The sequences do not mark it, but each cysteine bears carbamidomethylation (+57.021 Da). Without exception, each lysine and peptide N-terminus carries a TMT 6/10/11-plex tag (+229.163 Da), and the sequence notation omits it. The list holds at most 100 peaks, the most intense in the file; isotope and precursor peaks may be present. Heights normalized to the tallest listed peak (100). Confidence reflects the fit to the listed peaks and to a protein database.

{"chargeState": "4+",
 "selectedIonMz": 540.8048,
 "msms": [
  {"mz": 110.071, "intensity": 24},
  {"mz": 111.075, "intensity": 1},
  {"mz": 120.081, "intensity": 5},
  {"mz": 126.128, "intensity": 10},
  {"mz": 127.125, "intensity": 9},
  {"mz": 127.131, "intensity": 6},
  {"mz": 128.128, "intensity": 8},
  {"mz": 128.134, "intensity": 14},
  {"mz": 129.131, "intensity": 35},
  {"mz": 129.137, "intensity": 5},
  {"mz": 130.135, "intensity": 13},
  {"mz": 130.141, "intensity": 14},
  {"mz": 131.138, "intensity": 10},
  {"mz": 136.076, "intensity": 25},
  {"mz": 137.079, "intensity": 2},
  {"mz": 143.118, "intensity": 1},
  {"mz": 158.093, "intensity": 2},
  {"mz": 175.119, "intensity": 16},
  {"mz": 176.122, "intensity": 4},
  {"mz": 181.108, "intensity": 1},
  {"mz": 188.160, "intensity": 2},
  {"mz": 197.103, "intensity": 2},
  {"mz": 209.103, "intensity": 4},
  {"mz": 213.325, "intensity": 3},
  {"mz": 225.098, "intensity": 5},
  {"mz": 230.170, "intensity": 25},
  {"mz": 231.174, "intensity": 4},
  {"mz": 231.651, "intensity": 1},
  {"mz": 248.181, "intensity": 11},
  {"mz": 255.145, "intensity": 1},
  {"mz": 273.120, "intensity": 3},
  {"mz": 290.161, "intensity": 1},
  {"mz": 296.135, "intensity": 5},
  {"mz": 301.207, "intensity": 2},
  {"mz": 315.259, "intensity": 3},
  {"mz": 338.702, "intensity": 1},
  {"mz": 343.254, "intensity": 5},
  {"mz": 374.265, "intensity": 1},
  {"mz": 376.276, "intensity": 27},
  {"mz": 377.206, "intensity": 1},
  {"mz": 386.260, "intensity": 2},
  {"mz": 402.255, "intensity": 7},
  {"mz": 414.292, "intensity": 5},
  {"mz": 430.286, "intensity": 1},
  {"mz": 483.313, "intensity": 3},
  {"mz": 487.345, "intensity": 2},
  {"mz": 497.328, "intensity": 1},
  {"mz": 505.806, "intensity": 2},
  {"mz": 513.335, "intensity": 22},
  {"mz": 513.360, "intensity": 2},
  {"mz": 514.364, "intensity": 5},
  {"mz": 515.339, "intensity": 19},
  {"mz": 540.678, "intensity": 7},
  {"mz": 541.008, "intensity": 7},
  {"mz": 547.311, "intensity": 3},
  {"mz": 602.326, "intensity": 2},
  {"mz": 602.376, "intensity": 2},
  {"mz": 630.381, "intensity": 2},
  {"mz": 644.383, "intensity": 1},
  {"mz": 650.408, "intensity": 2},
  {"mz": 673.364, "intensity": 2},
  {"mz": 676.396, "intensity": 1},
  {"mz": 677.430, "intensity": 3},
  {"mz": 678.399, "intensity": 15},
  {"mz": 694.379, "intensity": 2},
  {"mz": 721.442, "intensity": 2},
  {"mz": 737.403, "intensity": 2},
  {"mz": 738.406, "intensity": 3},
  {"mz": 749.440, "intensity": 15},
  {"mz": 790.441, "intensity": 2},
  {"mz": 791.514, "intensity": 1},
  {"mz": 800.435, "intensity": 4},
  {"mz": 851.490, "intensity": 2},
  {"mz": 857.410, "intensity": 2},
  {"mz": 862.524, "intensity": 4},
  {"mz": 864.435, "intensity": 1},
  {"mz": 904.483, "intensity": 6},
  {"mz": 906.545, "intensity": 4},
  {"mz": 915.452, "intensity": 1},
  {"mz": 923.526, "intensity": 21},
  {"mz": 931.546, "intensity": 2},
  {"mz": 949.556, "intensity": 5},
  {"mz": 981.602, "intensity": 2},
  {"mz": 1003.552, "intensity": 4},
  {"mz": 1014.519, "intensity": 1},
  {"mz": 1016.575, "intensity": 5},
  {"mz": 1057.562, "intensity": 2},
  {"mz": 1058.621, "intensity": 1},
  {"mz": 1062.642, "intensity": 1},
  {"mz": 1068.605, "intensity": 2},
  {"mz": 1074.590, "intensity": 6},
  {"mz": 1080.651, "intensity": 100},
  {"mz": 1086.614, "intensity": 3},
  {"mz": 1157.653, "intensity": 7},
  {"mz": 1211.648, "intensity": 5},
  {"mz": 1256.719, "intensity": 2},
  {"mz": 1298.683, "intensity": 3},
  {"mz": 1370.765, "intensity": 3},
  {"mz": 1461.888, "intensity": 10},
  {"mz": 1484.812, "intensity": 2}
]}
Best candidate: ATLYALSHAVNNYHK
Estimated probability: 0.99
Modifications: only the fixed ones
Chemical formula: C93[13C]8H156N24[15N]2O26
Calculated monoisotopic mass: 2159.1893 Da
Explained intensity: 59%
Cleavages seen: 14 of 14
Protein match: Apolipoprotein B-100 (APOB, P04114)
Protein positions: 440-454
Taxon: Homo sapiens
Residues whose order the peaks leave open: none
Ions assigned:
mz,ion
129.131,reporter ion
376.276,y1
136.076,Y immonium
230.170,intact tag
110.071,H immonium
513.335,y2
515.339,b3
678.399,b4
749.440,b5
128.134,reporter ion
130.141,reporter ion
130.135,reporter ion
126.128,reporter ion
131.138,reporter ion
127.125,reporter ion
128.128,reporter ion
402.255,b2
1157.653,b9
1074.590,y7
127.131,reporter ion
904.483,y5
296.135,int(SHA)
129.137,reporter ion
225.098,int(SH)
1211.648,y8
949.556,b7
1003.552,y6
862.524,b6
209.103,int(HA)
231.174,intact tag iso1
1370.765,b11
1086.614,b8
1298.683,y9
1068.605,b8-18
301.207,b1
1057.562,y7-17
931.546,b7-18
790.441,y4
137.079,Y immonium iso1
487.345,a3
650.408,a4
1256.719,b10
197.103,int(SH-28)
721.442,a5
1484.812,b12
1058.621,a8
497.328,b3-18
181.108,int(HA-28)
676.396,y3
111.075,H immonium iso1
338.702,y3(2+)

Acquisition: The sample material stems from Homo sapiens. Digestion of the proteins employed trypsin. MS instrument: Q Exactive HF-X. The software merged each recognised isotope cluster into one peak at charge 1.